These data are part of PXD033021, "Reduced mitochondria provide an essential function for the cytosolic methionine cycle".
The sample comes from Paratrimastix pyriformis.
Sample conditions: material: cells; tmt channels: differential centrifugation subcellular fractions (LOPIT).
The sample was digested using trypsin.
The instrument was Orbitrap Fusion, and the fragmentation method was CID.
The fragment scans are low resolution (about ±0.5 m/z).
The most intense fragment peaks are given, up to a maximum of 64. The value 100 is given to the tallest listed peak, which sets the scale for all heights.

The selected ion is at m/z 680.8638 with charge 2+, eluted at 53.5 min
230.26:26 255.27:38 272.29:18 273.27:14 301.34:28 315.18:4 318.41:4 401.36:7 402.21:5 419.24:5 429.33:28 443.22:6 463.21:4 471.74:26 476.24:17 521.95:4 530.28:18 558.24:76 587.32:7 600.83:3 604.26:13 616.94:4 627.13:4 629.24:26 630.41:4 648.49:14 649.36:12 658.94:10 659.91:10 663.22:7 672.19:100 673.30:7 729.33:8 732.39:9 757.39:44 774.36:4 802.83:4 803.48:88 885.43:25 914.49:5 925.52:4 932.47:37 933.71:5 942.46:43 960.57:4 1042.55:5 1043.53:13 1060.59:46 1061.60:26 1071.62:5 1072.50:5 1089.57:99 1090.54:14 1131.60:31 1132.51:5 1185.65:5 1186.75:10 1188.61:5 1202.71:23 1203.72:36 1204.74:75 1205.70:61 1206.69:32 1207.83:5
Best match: [+229.1629]-AQEAQQGFPR (very high, 99%)
Elemental formula: C56[13C]4H94N17[15N]O18
Calculated mass: 1359.7098 Da
Precursor error: +2.4 ppm
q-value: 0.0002
Taxon: Paratrimastix pyriformis
Observed mass: 1359.713 Da
What each peak is:
ion	m/z
p-H2O^2	672.19
b8	1089.57
y7	803.48
b3	558.24
y9	1060.59
b5	757.39
b7	942.46
y8	932.47
b1	301.34
b2	429.33
y9 isotope	1061.60
b4	629.24
b6	885.43
y2	272.29
a3	530.28
y4	476.24
b8 isotope	1090.54
y5	604.26
y9-NH3	1043.53
b9	1186.75
y6	732.39
y5-NH3	587.32
y3	419.24
y9-H2O	1042.55
b8-H2O	1071.62
b7-NH3	925.52
b4 isotope	630.41